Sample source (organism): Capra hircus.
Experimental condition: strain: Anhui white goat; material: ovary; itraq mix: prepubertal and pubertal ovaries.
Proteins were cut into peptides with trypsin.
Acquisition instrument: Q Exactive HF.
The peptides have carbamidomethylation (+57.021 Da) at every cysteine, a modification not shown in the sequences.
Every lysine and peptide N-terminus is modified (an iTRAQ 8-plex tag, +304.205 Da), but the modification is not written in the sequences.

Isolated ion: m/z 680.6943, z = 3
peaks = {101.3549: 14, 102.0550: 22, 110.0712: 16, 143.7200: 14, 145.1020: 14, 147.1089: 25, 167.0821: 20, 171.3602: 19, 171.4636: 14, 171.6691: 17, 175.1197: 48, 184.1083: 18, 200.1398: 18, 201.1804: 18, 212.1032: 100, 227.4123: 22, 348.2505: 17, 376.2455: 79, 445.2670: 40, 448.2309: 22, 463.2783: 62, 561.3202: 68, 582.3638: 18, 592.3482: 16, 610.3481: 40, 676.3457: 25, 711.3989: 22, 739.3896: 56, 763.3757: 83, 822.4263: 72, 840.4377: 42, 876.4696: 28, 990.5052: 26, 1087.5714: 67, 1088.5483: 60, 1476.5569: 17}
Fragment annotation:
175.12 y1
448.23 y3
561.32 y4
676.35 y5
763.38 y6
876.47 y7
990.51 y8
1087.57 y9
376.25 b1
463.28 b2
610.35 b3
739.39 b4
840.44 b5
445.27 b2-H2O
592.35 b3-H2O
822.43 b5-H2O
348.25 a1
582.36 a3
711.40 a4
184.11 internal PN-CO
212.10 internal PN
102.06 immonium E
Match: ASFETLPNISDLCLR
Est. probability: 0.99
Modified residues: only the fixed ones | Chemical formula: C82[13C]7H146N23[15N]O28S | Theoretical neutral mass: 2039.0664 Da | Precursor error: -2.6 ppm | Backbone bonds with an ion: 13 of 14 | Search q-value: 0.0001 | From protein: Mitochondrial fission regulator (MTFR1L, A0A452FLB9) | Residues: 40-54 | Organism: Capra hircus | Order not shown by the fragments: C13-L14